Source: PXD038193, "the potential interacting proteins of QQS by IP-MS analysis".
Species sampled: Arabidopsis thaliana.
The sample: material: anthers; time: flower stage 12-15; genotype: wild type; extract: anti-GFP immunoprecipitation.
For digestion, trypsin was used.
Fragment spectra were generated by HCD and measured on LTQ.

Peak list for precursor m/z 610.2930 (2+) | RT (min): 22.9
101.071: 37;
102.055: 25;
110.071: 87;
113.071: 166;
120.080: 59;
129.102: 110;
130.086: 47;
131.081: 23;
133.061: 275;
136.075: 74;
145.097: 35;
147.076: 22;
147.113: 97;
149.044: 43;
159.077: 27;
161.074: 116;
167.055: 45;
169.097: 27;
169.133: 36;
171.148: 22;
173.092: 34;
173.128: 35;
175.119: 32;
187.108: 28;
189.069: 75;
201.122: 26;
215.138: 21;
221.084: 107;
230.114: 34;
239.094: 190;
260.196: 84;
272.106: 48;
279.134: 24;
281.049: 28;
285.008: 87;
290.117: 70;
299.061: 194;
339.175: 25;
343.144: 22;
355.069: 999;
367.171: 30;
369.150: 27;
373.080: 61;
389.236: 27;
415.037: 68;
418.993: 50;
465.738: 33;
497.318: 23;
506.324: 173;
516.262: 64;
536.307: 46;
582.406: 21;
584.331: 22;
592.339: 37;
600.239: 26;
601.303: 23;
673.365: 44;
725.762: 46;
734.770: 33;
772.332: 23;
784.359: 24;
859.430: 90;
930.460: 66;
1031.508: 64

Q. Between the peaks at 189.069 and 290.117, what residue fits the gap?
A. A residue mass of 101.048, that of threonine (T), matches the observed gap of 101.048.

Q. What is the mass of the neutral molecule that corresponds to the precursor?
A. By the relation M = (m/z − 1.00728) × 2, M is 1218.571 Da.

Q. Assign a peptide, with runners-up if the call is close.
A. GMTAGEHFELK
Assignment confidence: very high

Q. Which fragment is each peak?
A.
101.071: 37 [unassigned];
102.055: 25 [immonium E];
110.071: 87 [immonium H];
113.071: 166 [unassigned];
120.080: 59 [immonium F];
129.102: 110 [y1-18];
130.086: 47 [y1-17];
131.081: 23 [unassigned];
133.061: 275 [unassigned];
136.075: 74 [unassigned];
145.097: 35 [unassigned];
147.076: 22 [unassigned];
147.113: 97 [y1];
149.044: 43 [unassigned];
159.077: 27 [unassigned];
161.074: 116 [a2];
167.055: 45 [unassigned];
169.097: 27 [unassigned];
169.133: 36 [unassigned];
171.148: 22 [unassigned];
173.092: 34 [unassigned];
173.128: 35 [unassigned];
175.119: 32 [unassigned];
187.108: 28 [unassigned];
189.069: 75 [b2];
201.122: 26 [unassigned];
215.138: 21 [unassigned];
221.084: 107 [unassigned];
230.114: 34 [int(TAG)];
239.094: 190 [unassigned];
260.196: 84 [y2];
272.106: 48 [b3-18];
279.134: 24 [unassigned];
281.049: 28 [unassigned];
285.008: 87 [unassigned];
290.117: 70 [b3];
299.061: 194 [unassigned];
339.175: 25 [unassigned];
343.144: 22 [b4-18];
355.069: 999 [unassigned];
367.171: 30 [unassigned];
369.150: 27 [unassigned];
373.080: 61 [unassigned];
389.236: 27 [y3];
415.037: 68 [unassigned];
418.993: 50 [unassigned];
465.738: 33 [y8^2];
497.318: 23 [unassigned];
506.324: 173 [unassigned];
516.262: 64 [y9^2];
536.307: 46 [y4];
582.406: 21 [unassigned];
584.331: 22 [unassigned];
592.339: 37 [unassigned];
600.239: 26 [unassigned];
601.303: 23 [unassigned];
673.365: 44 [y5];
725.762: 46 [unassigned];
734.770: 33 [unassigned];
772.332: 23 [unassigned];
784.359: 24 [unassigned];
859.430: 90 [y7];
930.460: 66 [y8];
1031.508: 64 [y9]

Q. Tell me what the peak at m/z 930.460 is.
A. It is y8 at m/z 930.460: the last 8 residues (AGEHFELK), charge 1+.

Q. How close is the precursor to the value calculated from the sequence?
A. theoretical_mz=610.2924; error=+0.9 ppm.